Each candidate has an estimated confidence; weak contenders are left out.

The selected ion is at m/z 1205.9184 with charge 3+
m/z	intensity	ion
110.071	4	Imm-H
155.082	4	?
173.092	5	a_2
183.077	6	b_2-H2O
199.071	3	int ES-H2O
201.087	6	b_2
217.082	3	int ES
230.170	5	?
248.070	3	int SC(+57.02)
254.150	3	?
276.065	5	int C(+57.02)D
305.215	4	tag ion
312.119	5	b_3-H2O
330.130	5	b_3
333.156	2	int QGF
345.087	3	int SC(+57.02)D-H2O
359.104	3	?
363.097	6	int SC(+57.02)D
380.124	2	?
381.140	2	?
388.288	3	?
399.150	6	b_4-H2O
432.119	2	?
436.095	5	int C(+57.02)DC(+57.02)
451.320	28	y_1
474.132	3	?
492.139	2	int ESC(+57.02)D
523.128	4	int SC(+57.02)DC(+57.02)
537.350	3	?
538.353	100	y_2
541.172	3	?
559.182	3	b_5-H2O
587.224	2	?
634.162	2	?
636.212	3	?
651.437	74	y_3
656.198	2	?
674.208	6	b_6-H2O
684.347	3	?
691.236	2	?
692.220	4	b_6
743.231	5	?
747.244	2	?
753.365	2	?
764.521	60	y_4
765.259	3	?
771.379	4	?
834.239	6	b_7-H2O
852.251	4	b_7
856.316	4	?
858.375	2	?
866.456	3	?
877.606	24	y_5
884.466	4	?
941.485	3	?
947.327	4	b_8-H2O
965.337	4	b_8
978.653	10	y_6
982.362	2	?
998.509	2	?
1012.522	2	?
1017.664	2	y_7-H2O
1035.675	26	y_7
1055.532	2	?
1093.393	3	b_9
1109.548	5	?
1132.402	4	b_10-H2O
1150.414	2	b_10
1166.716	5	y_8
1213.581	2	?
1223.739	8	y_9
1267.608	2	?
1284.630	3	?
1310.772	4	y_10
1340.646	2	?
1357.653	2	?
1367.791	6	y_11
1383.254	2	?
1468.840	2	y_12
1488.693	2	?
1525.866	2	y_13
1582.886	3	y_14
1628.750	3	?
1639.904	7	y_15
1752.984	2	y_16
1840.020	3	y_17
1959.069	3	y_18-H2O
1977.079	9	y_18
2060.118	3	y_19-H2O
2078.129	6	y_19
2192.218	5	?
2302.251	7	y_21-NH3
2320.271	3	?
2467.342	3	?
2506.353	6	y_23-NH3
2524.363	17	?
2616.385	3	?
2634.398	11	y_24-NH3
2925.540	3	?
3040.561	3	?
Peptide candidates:
* EAESC(+57.02)DC(+57.02)LQGFQLTHSLGGGTGSGMGTLLISK(+304.21)	very strong
Chemical formula: C145[13C]7H248N40[15N]2O53S3; Error: -0.2 ppm; Intensity explained: 78%; Cleavages seen: 26 of 31; Neutral mass: 3614.733 Da; Stretches of unproven order: E1-A2, S4-D6, F11-L13

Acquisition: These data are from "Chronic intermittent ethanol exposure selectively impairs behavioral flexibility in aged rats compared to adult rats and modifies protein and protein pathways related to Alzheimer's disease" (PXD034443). The sample is from Rattus norvegicus. Sample details: material: hippocampus; time: young adult (8 weeks old at start); tmt mix: ethanol gavage and water gavage rats; fraction: 2. Proteins were cut into peptides with trypsin. Acquisition was done on Q Exactive HF.